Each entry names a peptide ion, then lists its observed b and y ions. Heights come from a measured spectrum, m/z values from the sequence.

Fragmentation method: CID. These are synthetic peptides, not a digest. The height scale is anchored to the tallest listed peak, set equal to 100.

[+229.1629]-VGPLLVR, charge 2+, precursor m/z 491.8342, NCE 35
(175.119,38) y1
(274.187,3) y2
(329.239,27) b1
(386.260,14) b2
(387.271,4) y3
(596.397,46) b4
(597.408,22) y5
(654.430,68) y6
(709.481,100) b5
(808.549,64) b6

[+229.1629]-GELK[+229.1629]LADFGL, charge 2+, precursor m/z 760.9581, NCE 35
(416.234,3) b2
(500.334,5) b5^2+
(522.256,1) y5
(535.852,8) b6^2+
(593.366,100) b7^2+
(666.900,13) b8^2+
(695.411,13) b9^2+
(992.598,1) y7
(1105.682,2) y8

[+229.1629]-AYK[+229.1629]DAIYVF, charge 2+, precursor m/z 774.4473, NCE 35
(301.207,1) b1
(468.781,42) b4^2+
(504.300,19) b5^2+
(560.842,37) b6^2+
(642.374,100) b7^2+
(691.908,79) b8^2+
(936.555,3) b4
(1007.593,2) b5
(1084.624,1) y7
(1120.677,5) b6
(1247.687,2) y8
(1283.740,2) b7

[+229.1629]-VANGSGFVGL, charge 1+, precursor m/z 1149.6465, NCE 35
(329.239,2) b1
(400.276,5) b2
(514.319,10) b3
(571.340,6) b4
(658.372,11) b5
(715.394,15) b6
(750.378,1) y8
(821.415,3) y9
(862.462,73) b7
(961.530,100) b8
(1018.552,36) b9

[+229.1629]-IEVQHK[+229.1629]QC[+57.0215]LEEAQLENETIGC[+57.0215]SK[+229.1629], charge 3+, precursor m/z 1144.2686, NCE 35
(343.254,2) b1
(376.276,3) y1
(463.308,9) y2
(472.297,12) b2
(569.292,1) y8^2+
(571.365,8) b3
(597.374,7) b6^2+
(623.338,2) y3
(633.813,2) y9^2+
(661.403,7) b7^2+
(680.360,45) y4
(690.356,1) y10^2+
(699.424,12) b4
(741.419,10) b8^2+
(789.903,1) y12^2+
(793.444,20) y5
(797.961,13) b9^2+
(836.483,9) b5
(854.425,7) y13^2+
(862.482,27) b10^2+
(894.492,32) y6
(918.946,2) y14^2+
(927.003,53) b11^2+
(962.522,44) b12^2+
(1023.534,13) y7
(1026.551,100) b13^2+
(1055.503,4) y16^2+
(1083.093,33) b14^2+
(1119.533,7) y17^2+
(1137.577,7) y8
(1147.614,5) b15^2+
(1193.741,3) b6
(1204.636,27) b16^2+
(1266.620,25) y9
(1269.157,59) b17^2+
(1298.162,15) y18^2+
(1319.681,18) b18^2+
(1321.799,4) b7
(1376.223,33) b19^2+
(1379.704,27) y10
(1404.734,14) b20^2+
(1430.720,4) y20^2+
(1480.255,10) y21^2+
(1484.749,3) b21^2+
(1507.762,11) y11
(1528.265,7) b22^2+
(1544.776,13) y22^2+
(1578.799,16) y12
(1594.914,4) b9
(1707.842,10) y13
(1723.957,5) b10
(1836.885,5) y14
(1852.999,2) b11
(1924.036,2) b12
(1949.969,1) y15

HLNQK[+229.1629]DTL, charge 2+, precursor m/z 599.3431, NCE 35
(251.150,40) b2
(348.177,4) y3
(365.193,4) b3
(417.250,3) y5^2+
(425.758,19) b5^2+
(474.272,8) y6^2+
(483.272,70) b6^2+
(493.252,6) b4
(530.814,11) y7^2+
(533.796,44) b7^2+
(705.434,11) y4
(833.493,18) y5
(947.536,100) y6
(1060.620,13) y7

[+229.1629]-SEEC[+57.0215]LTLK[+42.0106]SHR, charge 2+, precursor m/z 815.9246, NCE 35
(312.178,6) y2
(317.202,14) b1
(399.210,16) y3
(446.245,36) b2
(528.785,3) y8^2+
(569.315,26) y4
(575.287,44) b3
(593.306,1) y9^2+
(657.827,5) y10^2+
(660.339,3) b9^2+
(682.399,28) y5
(728.869,23) b10^2+
(735.318,44) b4
(783.447,100) y6
(848.402,34) b5
(896.531,25) y7
(949.450,31) b6
(1056.562,64) y8
(1062.534,29) b7
(1185.604,46) y9
(1232.639,53) b8
(1314.647,27) y10
(1319.671,25) b9
(1456.730,39) b10

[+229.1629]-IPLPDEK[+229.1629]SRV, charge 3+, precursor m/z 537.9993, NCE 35
(343.254,27) b1
(359.742,9) y4^2+
(424.264,100) y5^2+
(530.303,7) y7^2+
(553.391,9) b3
(586.845,2) y8^2+
(626.389,5) b7^2+
(635.372,89) y9^2+
(669.905,2) b8^2+
(765.471,34) b5
(894.513,2) b6
(1059.600,2) y7